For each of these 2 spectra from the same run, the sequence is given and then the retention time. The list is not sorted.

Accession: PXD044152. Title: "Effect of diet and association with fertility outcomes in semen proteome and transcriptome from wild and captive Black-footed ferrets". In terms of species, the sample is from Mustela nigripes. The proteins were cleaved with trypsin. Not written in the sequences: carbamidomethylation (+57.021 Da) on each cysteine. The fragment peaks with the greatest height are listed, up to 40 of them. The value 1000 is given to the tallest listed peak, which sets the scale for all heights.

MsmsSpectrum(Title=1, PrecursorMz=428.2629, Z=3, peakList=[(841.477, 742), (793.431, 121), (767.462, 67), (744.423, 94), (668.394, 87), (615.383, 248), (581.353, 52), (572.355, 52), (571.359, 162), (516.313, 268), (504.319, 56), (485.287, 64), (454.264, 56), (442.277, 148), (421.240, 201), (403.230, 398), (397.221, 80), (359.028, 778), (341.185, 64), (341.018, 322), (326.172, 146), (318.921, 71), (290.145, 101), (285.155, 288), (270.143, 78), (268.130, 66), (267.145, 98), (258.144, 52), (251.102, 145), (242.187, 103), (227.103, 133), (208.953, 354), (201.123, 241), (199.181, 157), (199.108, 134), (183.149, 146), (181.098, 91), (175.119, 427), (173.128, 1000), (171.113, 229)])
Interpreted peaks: 175.119: y1; 290.145: y2; 403.230: y3; 516.313: y4; 615.383: y5; 744.423: y6; 841.477: y7; 421.240: y7++; 485.287: y8++; 201.123: b2; 668.394: b6; 767.462: b7; 173.128: a2; 199.108: internal PE-CO; 227.103: internal PE; 242.187: internal LK; 326.172: internal PEV; 454.264: internal KPEV
Putative IDs:
1. SLLKPEVIIDR | 0.99
Elution time: 26.6 minutes

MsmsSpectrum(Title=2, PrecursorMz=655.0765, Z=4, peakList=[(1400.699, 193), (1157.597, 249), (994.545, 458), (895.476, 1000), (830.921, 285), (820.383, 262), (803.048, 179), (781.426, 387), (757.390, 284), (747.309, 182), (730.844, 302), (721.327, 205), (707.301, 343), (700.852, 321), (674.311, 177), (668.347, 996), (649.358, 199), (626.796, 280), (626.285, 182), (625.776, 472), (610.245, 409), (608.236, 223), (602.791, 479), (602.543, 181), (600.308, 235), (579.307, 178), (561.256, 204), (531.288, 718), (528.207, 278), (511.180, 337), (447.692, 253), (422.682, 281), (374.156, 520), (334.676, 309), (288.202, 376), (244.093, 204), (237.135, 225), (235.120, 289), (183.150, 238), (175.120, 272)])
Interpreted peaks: 175.120: y1; 288.202: y2; 531.288: y4; 668.347: y5; 334.676: y5++; 781.426: y6; 895.476: y7; 994.545: y8; 1157.597: y9; 579.307: y9++; 1400.699: y11; 700.852: y11++; 757.390: y12++; 830.921: y13++; 803.048: y19+++; 602.543: y19++++; 721.327: b6; 820.383: b7; 730.844: b12++; 183.150: a2; 235.120: internal PH; 237.135: internal VH; 244.093: internal NE; 511.180: internal HEED; 707.301: internal PHEEDV; 602.791: y19++++ 13C
Putative IDs:
1. LPHEEDVHFINEYVNLHNELR | 0.99
Elution time: 34.5 minutes